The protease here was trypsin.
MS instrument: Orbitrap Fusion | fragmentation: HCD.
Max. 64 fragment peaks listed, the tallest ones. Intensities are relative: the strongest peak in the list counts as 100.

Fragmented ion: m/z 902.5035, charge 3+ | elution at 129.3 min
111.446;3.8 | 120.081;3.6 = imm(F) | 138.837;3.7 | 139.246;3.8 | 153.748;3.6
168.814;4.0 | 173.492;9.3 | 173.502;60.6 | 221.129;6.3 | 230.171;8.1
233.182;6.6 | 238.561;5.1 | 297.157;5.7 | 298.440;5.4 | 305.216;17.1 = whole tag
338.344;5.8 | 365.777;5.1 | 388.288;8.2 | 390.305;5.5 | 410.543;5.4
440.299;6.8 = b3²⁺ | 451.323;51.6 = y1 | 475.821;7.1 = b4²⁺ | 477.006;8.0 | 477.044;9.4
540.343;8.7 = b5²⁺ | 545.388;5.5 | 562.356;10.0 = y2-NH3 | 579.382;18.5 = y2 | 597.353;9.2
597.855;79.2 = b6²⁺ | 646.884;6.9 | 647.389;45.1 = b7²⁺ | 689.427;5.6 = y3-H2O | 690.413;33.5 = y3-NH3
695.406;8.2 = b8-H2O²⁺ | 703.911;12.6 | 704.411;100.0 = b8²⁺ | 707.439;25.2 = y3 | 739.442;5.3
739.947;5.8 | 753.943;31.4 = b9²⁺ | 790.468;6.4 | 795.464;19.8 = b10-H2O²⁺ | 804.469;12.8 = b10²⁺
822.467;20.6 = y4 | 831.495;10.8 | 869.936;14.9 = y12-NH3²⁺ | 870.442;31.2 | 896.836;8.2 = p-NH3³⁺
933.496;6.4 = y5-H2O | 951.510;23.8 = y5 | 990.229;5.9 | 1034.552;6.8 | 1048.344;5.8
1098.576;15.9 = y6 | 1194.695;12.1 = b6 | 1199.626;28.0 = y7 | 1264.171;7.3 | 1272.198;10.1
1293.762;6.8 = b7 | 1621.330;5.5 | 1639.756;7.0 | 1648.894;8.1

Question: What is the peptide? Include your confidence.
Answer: [TMTpro]-K[TMTpro]AAAEDVNVTFEDQQK[TMTpro]
Certainty: 0.99
Alternatives: none in contention